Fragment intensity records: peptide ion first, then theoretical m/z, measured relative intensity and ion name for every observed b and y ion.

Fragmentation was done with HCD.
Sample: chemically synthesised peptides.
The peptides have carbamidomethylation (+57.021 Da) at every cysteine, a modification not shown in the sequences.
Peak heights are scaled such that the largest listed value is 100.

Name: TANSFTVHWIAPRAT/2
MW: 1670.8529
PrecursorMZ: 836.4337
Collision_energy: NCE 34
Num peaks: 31
120.066 2 y1
173.092 27 b2
287.135 15 b3
347.204 3 y3
374.167 15 b4
444.257 55 y4
476.262 21 y8^2
515.294 79 y5
521.235 5 b5
525.796 3 y9^2
576.320 4 y10^2
622.283 5 b6
628.378 64 y6
649.854 4 y11^2
693.370 5 y12^2
721.352 3 b7
741.386 4 b13^2
750.391 8 y13^2
776.905 2 b14^2
785.910 7 y14^2
814.457 99 y7
858.410 18 b8
951.516 100 y8
1044.490 11 b9
1050.584 37 y9
1151.632 46 y10
1157.574 7 b10
1228.611 4 b11
1298.700 17 y11
1385.732 14 y12
1499.775 8 y13

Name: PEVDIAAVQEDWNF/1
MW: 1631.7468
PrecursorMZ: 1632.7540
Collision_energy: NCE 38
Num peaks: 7
227.103 72 b2
280.129 2 y2
326.171 34 b3
441.198 100 b4
554.282 11 b5
625.319 10 b6
696.356 7 b7

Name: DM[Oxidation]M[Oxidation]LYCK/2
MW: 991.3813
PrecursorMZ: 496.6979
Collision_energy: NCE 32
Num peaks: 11
147.113 36 y1
263.070 51 b2
307.143 100 y2
365.667 7 y5^2
410.105 46 b3
439.184 10 y6^2
470.207 81 y3
523.189 15 b4
583.291 60 y4
686.252 3 b5
730.326 55 y5

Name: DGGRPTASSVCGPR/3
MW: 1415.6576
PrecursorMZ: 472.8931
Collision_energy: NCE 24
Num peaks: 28
173.056 2 b2
175.119 1 y1
245.116 13 y4^2
272.172 3 y2
292.643 1 b6^2
294.650 10 y5^2
328.162 4 b7^2
329.193 28 y3
338.166 3 y6^2
371.678 7 b8^2
381.682 6 y7^2
386.178 3 b4
415.194 5 b9^2
464.728 3 b10^2
489.224 100 y4
544.743 1 b11^2
584.279 5 b6
588.292 20 y5
594.301 2 y11^2
622.812 9 y12^2
651.323 5 y13^2
655.316 21 b7
675.324 16 y6
742.348 11 b8
762.356 9 y7
829.380 26 b9
833.393 1 y8
928.448 10 b10

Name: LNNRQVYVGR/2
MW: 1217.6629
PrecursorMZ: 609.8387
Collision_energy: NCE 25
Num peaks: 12
175.119 91 y1
232.140 26 y2
331.209 31 y3
494.272 59 y4
496.275 100 y8^2
498.278 33 b4
593.341 23 y5
721.399 41 y6
725.405 45 b6
888.469 31 b7
987.537 59 b8
1044.558 79 b9

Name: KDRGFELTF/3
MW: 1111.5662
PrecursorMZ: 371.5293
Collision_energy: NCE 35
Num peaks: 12
166.086 100 y1
229.130 1 b4^2
244.129 1 b2
267.134 6 y2
302.664 7 b5^2
367.185 26 b6^2
423.727 10 b7^2
457.252 1 b4
474.251 1 b8^2
604.320 3 b5
733.363 17 b6
846.447 3 b7

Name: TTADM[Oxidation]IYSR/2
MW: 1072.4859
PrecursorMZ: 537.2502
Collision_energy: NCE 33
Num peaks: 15
203.103 43 b2
262.151 21 y2
274.140 1 b3
343.171 6 y5^2
389.167 5 b4
400.684 7 y6^2
425.214 56 y3
436.203 5 y7^2
486.726 8 y8^2
536.202 3 b5
538.298 45 y4
685.334 34 y5
800.361 59 y6
871.398 100 y7
972.445 10 y8

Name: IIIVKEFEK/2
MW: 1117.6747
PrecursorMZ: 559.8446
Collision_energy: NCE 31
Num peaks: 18
147.113 6 y1
227.175 48 b2
276.155 2 y2
340.259 9 b3
340.684 1 y5^2
390.219 3 y6^2
423.224 8 y3
439.328 2 b4
446.761 28 y7^2
503.303 24 y8^2
552.266 12 y4
680.361 30 y5
696.465 2 b6
779.430 45 y6
843.534 1 b7
892.514 100 y7
972.576 2 b8
1005.598 10 y8

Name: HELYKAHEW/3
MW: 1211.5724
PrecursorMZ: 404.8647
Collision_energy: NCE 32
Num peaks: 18
205.097 25 y1
267.109 100 b2
334.140 3 y2
335.669 1 y5^2
371.698 3 b6^2
380.193 42 b3
417.201 2 y6^2
440.227 27 b7^2
471.199 11 y3
473.743 2 y7^2
504.749 13 b8^2
538.264 3 y8^2
542.236 15 y4
543.256 16 b4
670.331 11 y5
671.351 7 b5
742.388 15 b6
833.394 3 y6

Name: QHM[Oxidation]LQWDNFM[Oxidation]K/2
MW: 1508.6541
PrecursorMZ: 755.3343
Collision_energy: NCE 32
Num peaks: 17
147.113 66 y1
266.125 86 b2
294.148 100 y2
413.160 30 b3
441.217 50 y3
526.244 62 b4
535.230 16 b8^2
555.260 88 y4
654.303 14 b5
670.286 62 y5
691.305 40 y10^2
840.382 9 b6
856.366 97 y6
984.424 53 y7
1069.452 5 b8
1097.508 56 y8
1244.544 34 y9

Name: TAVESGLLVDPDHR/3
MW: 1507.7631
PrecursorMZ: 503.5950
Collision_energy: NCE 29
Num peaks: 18
173.092 86 b2
175.119 30 y1
262.632 24 y4^2
272.160 12 b3
312.178 45 y2
320.146 6 y5^2
426.222 13 y7^2
511.275 21 y9^2
524.258 100 y4
554.791 45 y10^2
619.312 45 y11^2
639.284 58 y5
658.341 22 b7
668.846 54 y12^2
704.365 22 y13^2
738.353 55 y6
851.437 33 y7
1108.575 7 y10

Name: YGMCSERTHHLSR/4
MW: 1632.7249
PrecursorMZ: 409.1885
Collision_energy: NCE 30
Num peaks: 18
175.119 10 y1
221.092 3 b2
256.651 28 y4^2
262.151 8 y2
325.180 1 y5^2
374.864 1 y9^3
375.235 19 y3
428.207 19 y10^3
453.754 7 y7^2
471.887 12 y11^3
490.894 32 y12^3
512.294 13 y4
518.276 6 y8^2
561.792 43 y9^2
641.807 100 y10^2
649.353 2 y5
707.327 1 y11^2
750.401 2 y6

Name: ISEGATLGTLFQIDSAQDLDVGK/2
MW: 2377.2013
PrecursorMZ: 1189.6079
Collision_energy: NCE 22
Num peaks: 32
204.134 43 y2
303.203 23 y3
418.230 37 y4
531.314 14 y5
559.272 19 b6
646.341 18 y6
672.356 31 b7
729.378 20 b8
774.399 19 y7
830.425 17 b9
845.436 23 y8
932.468 36 y9
943.509 38 b10
960.999 28 y18^2
996.518 6 y19^2
1025.029 8 y20^2
1047.495 74 y10
1089.550 28 y21^2
1090.578 20 b11
1133.066 6 y22^2
1160.579 53 y11
1218.636 30 b12
1288.638 63 y12
1331.721 29 b13
1435.706 100 y13
1446.747 23 b14
1548.790 35 y14
1649.838 21 y15
1706.859 95 y16
1819.944 25 y17
1920.991 7 y18
1960.986 7 b19